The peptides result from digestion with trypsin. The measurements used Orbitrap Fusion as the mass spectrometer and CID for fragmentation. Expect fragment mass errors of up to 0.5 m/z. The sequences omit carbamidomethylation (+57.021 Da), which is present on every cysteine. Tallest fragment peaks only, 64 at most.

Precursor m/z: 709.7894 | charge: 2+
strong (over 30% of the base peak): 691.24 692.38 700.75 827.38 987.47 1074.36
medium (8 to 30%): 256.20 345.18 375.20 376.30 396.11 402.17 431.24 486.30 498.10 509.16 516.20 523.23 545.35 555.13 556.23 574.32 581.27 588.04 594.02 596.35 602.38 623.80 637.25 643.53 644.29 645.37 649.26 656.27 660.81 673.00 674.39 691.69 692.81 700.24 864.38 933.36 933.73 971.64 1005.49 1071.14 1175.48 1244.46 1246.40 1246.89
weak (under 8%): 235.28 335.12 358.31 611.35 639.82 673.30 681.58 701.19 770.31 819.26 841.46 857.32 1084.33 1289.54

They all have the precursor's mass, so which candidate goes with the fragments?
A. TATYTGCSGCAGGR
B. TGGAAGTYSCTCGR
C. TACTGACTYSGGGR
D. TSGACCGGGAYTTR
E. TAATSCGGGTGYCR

E, TAATSCGGGTGYCR.

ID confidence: 99%
Interpreted peaks: 335.12 -> y2 | 498.10 -> y3 | 555.13 -> y4 | 656.27 -> y5 | 770.31 -> y7 | 827.38 -> y8 | 987.47 -> y9 | 1074.36 -> y10 | 1175.48 -> y11 | 1246.40 -> y12 | 623.80 -> y12++ | 345.18 -> b4 | 649.26 -> b7 | 864.38 -> b10 | 1084.33 -> b12 | 1244.46 -> b13 | 574.32 -> b6-H2O | 700.75 -> prec-H2O++